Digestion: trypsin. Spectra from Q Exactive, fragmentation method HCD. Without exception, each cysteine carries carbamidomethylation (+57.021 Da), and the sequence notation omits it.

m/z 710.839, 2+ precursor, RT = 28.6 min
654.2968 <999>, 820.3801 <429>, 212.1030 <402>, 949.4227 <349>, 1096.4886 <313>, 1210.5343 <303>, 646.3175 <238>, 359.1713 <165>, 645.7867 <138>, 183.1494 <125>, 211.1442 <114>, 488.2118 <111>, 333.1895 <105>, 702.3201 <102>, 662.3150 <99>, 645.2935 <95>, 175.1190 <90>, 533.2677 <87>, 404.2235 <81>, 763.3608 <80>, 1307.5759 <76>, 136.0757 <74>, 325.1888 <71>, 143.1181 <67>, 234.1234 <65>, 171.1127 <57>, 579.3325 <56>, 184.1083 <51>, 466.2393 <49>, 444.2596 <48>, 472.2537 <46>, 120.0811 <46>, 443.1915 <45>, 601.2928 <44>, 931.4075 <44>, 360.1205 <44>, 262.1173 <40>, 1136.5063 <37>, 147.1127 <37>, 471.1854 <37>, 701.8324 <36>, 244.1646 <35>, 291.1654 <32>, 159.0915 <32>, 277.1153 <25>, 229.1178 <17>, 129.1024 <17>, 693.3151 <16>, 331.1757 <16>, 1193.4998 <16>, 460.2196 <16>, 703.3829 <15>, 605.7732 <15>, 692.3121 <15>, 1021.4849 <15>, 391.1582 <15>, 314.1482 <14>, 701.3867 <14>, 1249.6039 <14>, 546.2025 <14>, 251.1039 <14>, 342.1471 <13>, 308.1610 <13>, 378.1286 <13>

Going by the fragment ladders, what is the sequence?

Charge 2+ and m/z 710.839 put the neutral mass of the precursor at 1419.663 Da.

Series: y; read from: C-terminus; start: water plus a proton (19.018):
y1 175.1190: +156.1012 = R
y3 333.1895: +158.0705 = a gap consistent with A + S, or G + T
y4 404.2235: +71.0340 = A
y5 533.2677: +129.0442 = E
y6 662.3150: +129.0473 = E
y7 763.3608: +101.0458 = T
y8 820.3801: +57.0193 = G
y9 949.4227: +129.0426 = E
y10 1096.4886: +147.0659 = F
y11 1210.5343: +114.0457 = N
y12 1307.5759: +97.0416 = P
From: last y ion; to: whole peptide (MH+); difference: 113.09 = L/I

Series: b; read from: N-terminus; start: a proton (1.007):
b2 211.1442: +210.1369 = a gap consistent with L/I + P
b3 325.1888: +114.0446 = N
b4 472.2537: +147.0649 = F
b5 601.2928: +129.0391 = E

Reading, N- to C-terminus: LPNFEGTEEA[158.0705 Da]R (unresolved stretches are given as masses). L = Leu or Ile.

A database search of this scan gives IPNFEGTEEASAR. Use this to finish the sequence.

SA weighs 158.069, for the gap of 158.0705.
The whole peptide comes to 1419.663 Da, against 1419.663 measured.

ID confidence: very high
Peak annotations:
imm F: 120.0811
y1: 175.1190
a2: 183.1494
internal-PN-CO: 184.1083
b2: 211.1442
internal-PN: 212.1030
internal-NF-CO: 234.1234
internal-NF: 262.1173
b3-NH3: 308.1610
b3: 325.1888
y3: 333.1895
internal-PNF: 359.1713
internal-NFE: 391.1582
y4: 404.2235
a4: 444.2596
b4: 472.2537
internal-PNFE: 488.2118
y5: 533.2677
b5: 601.2928
y11 2+: 605.7732
y6-NH3: 645.2935
y12-NH3 2+: 645.7867
y12 2+: 654.2968
y6: 662.3150
precursor-H2O 2+: 701.8324
precursor-NH3 2+: 702.3201
y7: 763.3608
y8: 820.3801
y9-H2O: 931.4075
y9: 949.4227
y10: 1096.4886
y11-NH3: 1193.4998
y11: 1210.5343
y12: 1307.5759